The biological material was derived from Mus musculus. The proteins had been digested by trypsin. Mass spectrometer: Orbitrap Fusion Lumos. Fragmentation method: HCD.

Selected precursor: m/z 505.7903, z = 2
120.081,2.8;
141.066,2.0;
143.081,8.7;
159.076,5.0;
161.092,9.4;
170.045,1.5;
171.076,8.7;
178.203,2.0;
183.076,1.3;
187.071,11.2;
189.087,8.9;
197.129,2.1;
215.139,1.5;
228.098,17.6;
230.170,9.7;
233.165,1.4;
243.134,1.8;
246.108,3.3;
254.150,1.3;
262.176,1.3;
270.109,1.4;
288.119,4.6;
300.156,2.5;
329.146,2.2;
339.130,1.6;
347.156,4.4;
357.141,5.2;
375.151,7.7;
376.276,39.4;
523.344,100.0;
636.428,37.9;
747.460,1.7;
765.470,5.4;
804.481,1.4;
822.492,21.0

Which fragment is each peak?
376.276: y1; 523.344: y2; 636.428: y3; 765.470: y4; 822.492: y5; 189.087: b2; 246.108: b3; 375.151: b4; 747.460: y4-H2O; 804.481: y5-H2O; 171.076: b2-H2O; 228.098: b3-H2O; 357.141: b4-H2O; 161.092: a2; 347.156: a4; 141.066: int TG-H2O; 159.076: int TG; 187.071: int GE; 215.139: int EI-CO; 243.134: int EI; 270.109: int TGE-H2O; 288.119: int TGE; 300.156: int GEI; 120.081: imm(F); 230.170: whole tag

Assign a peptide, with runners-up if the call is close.
STGEIFK[TMT6plex] - 99%

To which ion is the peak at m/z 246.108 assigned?
At m/z 246.108 the ion is b3, which denotes the first 3 residues (STG), charge 1+.

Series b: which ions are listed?
b2, b3 and b4.

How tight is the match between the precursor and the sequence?
Theory gives m/z 505.7896; the error is then +1.3 ppm.

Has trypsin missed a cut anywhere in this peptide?
Count: 0.